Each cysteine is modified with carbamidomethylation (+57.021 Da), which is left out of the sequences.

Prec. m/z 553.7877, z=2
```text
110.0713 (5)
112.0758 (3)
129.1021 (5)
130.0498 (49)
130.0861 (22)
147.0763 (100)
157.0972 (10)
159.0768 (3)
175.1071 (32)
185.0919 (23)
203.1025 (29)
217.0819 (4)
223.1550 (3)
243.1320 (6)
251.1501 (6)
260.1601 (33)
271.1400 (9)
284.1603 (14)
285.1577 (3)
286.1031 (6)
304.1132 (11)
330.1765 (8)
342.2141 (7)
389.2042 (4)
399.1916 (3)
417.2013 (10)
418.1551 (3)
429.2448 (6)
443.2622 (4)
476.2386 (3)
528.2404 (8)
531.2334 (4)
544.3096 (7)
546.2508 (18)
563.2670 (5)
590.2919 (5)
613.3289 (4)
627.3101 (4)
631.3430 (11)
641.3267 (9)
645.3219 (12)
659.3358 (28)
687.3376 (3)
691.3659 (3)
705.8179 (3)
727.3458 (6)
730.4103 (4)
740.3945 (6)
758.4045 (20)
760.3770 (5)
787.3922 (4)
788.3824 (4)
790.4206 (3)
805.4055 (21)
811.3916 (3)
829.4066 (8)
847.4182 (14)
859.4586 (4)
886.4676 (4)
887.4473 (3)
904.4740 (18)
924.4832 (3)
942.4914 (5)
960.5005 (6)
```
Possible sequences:
1. TTVK[GG]SSELQ (0.99)
Mods: a diglycine remnant of ubiquitin on K4; Share of listed intensity explained: 69%; Cleavages seen: 7 of 8; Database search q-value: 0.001; Protein match: Solute carrier organic anion transporter family member 2B1 (Slco2b1, Q8BXB6); Position in protein: 673-681; Observed mass: 1105.561 Da; Order not shown by the fragments: none
Ions assigned: y1-17 = 130.0498, y1 = 147.0763, a2 = 175.1071, b2-18 = 185.0919, b2 = 203.1025, int(SE) = 217.0819, y2-17 = 243.1320, y2 = 260.1601, b3-18 = 284.1603, int(SSE-18) = 286.1031, int(SSE) = 304.1132, int(K[GG]S) = 330.1765, int(VK[GG]) = 342.2141, y3 = 389.2042, int(SSEL) = 417.2013, int(VK[GG]S) = 429.2448, int(TVK[GG]) = 443.2622, y4 = 476.2386, b4 = 544.3096, int(K[GG]SSE) = 546.2508, y5 = 563.2670, b5-18 = 613.3289, b5 = 631.3430, y6-18 = 787.3922, y6-17 = 788.3824, y6 = 805.4055, b7-18 = 829.4066, b7 = 847.4182, y7-18 = 886.4676, y7-17 = 887.4473, y7 = 904.4740, b8-18 = 942.4914, b8 = 960.5005

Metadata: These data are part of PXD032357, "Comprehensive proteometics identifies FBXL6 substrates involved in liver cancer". The biological source of the sample is Mus musculus. Sample details: material: liver tissue; health: tumour-adjacent tissue. Proteins were proteolysed with trypsin. Run on Orbitrap Fusion, fragmented with HCD.